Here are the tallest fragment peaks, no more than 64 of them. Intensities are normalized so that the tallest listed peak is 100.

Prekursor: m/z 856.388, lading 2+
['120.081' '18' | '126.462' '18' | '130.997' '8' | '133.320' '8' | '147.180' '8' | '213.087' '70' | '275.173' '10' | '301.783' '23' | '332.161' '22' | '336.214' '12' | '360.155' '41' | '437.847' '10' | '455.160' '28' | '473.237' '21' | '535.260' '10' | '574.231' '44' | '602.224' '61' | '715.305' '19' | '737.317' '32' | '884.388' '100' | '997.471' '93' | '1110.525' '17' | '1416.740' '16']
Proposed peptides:
1. C[Pyro-carbamidomethyl]VPDFLIFSDMEQK	leaning, 70%
2. another sequence or form	doubtful, 30%
Observed mass: 1710.761 Da
Annotation: 275.173 y2 | 535.260 y4 | 737.317 y6 | 884.388 y7 | 997.471 y8 | 455.160 b4 | 602.224 b5 | 715.305 b6 | 213.087 int(PD) | 360.155 int(PDF) | 120.081 F immonium

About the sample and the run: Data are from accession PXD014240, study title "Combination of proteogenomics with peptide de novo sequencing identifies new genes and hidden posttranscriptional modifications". The sample comes from Sordaria macrospora. Conditions of this sample: strain: R19027 (wild type); genotype: wild type; genome: PRJNA391581; material: mycelium; time: 7 days; medium: BMM liquid medium; method: trypsin digestion, pH 8. Enzyme used for proteolysis: trypsin.